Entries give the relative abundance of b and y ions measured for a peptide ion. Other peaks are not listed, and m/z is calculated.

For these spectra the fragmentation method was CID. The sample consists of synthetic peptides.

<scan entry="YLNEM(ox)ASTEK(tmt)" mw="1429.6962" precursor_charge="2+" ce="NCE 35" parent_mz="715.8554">
<MZ>277.155 376.276 391.198 456.239 505.318 520.240 577.782 606.366 634.324 667.276 693.398 738.313 764.435 825.345 911.471 926.392 1040.513 1055.435 1154.556</MZ>
<y>7.0 74.0 17.0 6.0 51.0 13.0 64.0 47.0 8.0 32.0 100.0 18.0 64.0 8.0 35.0 10.0 20.0 24.0 11.0</y>
<label>"b2" "y1" "b3" "y6++" "y2" "b4" "y8++" "y3" "y9++" "b5" "y4" "b6" "y5" "b7" "y6" "b8" "y7" "b9" "y8"</label>
</scan>

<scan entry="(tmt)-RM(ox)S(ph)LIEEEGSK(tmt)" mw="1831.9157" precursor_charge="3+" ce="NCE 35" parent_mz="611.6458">
<MZ>232.158 267.157 350.656 376.276 386.271 407.198 454.232 463.308 510.774 520.329 528.262 533.307 567.316 592.783 649.372 650.815 657.304 685.815 700.305 724.333 729.331 778.414 813.389 907.457 926.473 1020.541 1133.625</MZ>
<y>1.0 2.0 5.0 25.0 3.0 4.0 2.0 56.0 5.0 82.0 90.0 3.0 14.0 100.0 42.0 13.0 82.0 15.0 2.0 2.0 6.0 46.0 3.0 49.0 3.0 16.0 3.0</y>
<label>"y2++" "b2++" "b3++" "y1" "b1" "b4++" "y6++" "y2" "y7++" "y3" "b6++" "b2" "y8++" "b7++" "y4" "y9++" "b8++" "b9++" "b3" "y10++" "b10++" "y5" "b4" "y6" "b5" "y7" "y8"</label>
</scan>

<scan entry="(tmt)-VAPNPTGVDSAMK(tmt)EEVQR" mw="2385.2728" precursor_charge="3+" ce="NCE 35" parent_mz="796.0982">
<MZ>303.178 329.239 330.669 400.276 402.246 497.328 509.298 531.289 574.818 610.337 611.371 653.853 660.331 708.424 711.366 760.901 809.472 863.982 866.493 888.462 928.503 945.483 965.562 993.024 994.009 1017.589 1029.528 1042.559 1080.589 1106.588 1148.630 1219.667 1306.699 1421.726 1577.815</MZ>
<y>1.4 16.9 2.8 21.1 9.9 2.8 2.8 9.9 2.8 2.8 22.5 100.0 8.5 2.8 5.6 21.1 4.2 8.5 5.6 28.2 14.1 7.0 4.2 22.5 73.2 4.2 46.5 9.9 36.6 25.3 4.2 2.8 7.0 2.8 1.4</y>
<label>"y2" "b1" "y5++" "b2" "y3" "b3" "y6++" "y4" "y7++" "y8++" "b4" "y9++" "y5" "b5" "y10++" "y11++" "b6" "b13++" "b7" "y14++" "b14++" "y15++" "b8" "b15++" "y16++" "y6" "y17++" "b16++" "b9" "b17++" "y7" "y8" "y9" "y10" "y12"</label>
</scan>

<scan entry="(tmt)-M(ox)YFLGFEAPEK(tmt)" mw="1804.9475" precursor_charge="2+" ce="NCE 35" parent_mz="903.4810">
<MZ>376.276 377.206 475.263 503.774 505.318 540.269 560.316 602.371 673.408 687.337 715.382 800.421 802.451 857.443 949.519 1004.511 1006.541 1119.625 1133.554 1204.591 1266.693 1429.756 1430.686</MZ>
<y>33.0 15.0 1.0 1.0 5.0 9.0 2.0 100.0 81.0 21.0 6.0 31.0 32.0 14.0 20.0 15.0 64.0 29.0 38.0 36.0 16.0 17.0 26.0</y>
<label>"y1" "b1" "y6++" "y7++" "y2" "b2" "y8++" "y3" "y4" "b3" "y10++" "b4" "y5" "b5" "y6" "b6" "y7" "y8" "b7" "b8" "y9" "y10" "b10"</label>
</scan>

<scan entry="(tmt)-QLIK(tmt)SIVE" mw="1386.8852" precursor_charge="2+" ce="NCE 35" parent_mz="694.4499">
<MZ>247.129 358.229 471.313 514.847 515.839 571.389 584.397 620.923 804.503 917.587 941.655 1030.671 1141.771</MZ>
<y>1.0 13.0 39.0 27.0 29.0 54.0 11.0 100.0 13.0 10.0 1.0 12.0 2.0</y>
<label>"y2" "b1" "b2" "b5++" "y7++" "b6++" "b3" "b7++" "y5" "y6" "b4" "y7" "b6"</label>
</scan>

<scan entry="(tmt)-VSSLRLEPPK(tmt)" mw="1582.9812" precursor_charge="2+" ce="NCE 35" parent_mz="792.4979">
<MZ>329.239 376.276 416.271 473.328 503.303 507.811 541.350 556.337 570.381 584.866 604.864 616.387 628.382 699.424 772.488 812.508 885.572 968.609 1014.615 1081.693 1111.667 1168.725 1255.757</MZ>
<y>4.0 42.0 2.0 10.0 2.0 3.0 2.0 2.0 81.0 2.0 3.0 2.0 2.0 3.0 7.0 3.0 6.0 2.0 100.0 2.0 2.0 1.0 8.0</y>
<label>"b1" "y1" "b2" "y2" "b3" "b7++" "y7++" "b8++" "y3" "y8++" "b9++" "b4" "y9++" "y4" "b5" "y5" "b6" "y6" "b7" "y7" "b8" "y8" "y9"</label>
</scan>

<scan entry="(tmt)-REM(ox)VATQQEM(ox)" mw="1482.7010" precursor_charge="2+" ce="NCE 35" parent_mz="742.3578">
<MZ>386.271 423.154 515.314 595.313 652.261 659.835 662.349 723.298 761.418 832.455 933.503 1061.561 1189.620 1318.662</MZ>
<y>14.3 7.1 14.3 21.4 14.3 100.0 7.1 7.1 14.3 21.4 14.3 21.4 14.3 7.1</y>
<label>"b1" "y3" "b2" "b8++" "y5" "b9++" "b3" "y6" "b4" "b5" "b6" "b7" "b8" "b9"</label>
</scan>

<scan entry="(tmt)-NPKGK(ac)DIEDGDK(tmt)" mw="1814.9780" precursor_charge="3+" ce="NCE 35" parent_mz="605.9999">
<MZ>246.155 285.184 313.695 332.179 344.213 376.276 396.700 398.748 441.266 453.243 456.261 491.303 510.756 512.803 548.324 569.361 577.324 595.809 624.319 626.382 634.838 663.351 688.367 720.862 736.893 792.394 796.488 905.478 911.515 1020.505 1024.599 1247.632</MZ>
<y>2.0 3.0 6.0 1.0 5.0 100.0 3.0 46.0 5.0 5.0 73.0 24.0 5.0 91.0 56.0 33.0 80.0 11.0 17.0 15.0 62.0 81.0 27.0 42.0 5.0 61.0 10.0 15.0 7.0 24.0 5.0 3.0</y>
<label>"y2++" "b3++" "b4++" "y4++" "b1" "y1" "y5++" "b5++" "b2" "y6++" "b6++" "y2" "y7++" "b7++" "y3" "b3" "b8++" "y8++" "y9++" "b4" "b9++" "y4" "y10++" "b11++" "y11++" "y5" "b5" "y6" "b6" "y7" "b7" "y9"</label>
</scan>

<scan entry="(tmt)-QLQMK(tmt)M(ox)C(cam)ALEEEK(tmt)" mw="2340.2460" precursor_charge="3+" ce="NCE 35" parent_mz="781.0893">
<MZ>376.276 505.318 634.361 730.412 763.404 854.453 983.496 992.520</MZ>
<y>50.0 50.0 50.0 100.0 100.0 100.0 50.0 100.0</y>
<label>"y1" "y2" "y3" "b4" "y4" "b10++" "b12++" "y12++"</label>
</scan>

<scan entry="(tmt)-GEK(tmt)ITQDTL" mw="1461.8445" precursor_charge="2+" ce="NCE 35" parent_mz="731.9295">
<MZ>416.234 443.792 494.316 558.345 615.858 666.382 773.492 886.576 987.624 1047.625</MZ>
<y>2.0 3.0 4.0 7.0 100.0 14.0 2.0 3.0 2.0 2.0</y>
<label>"b2" "b4++" "b5++" "b6++" "b7++" "b8++" "b3" "b4" "b5" "y7"</label>
</scan>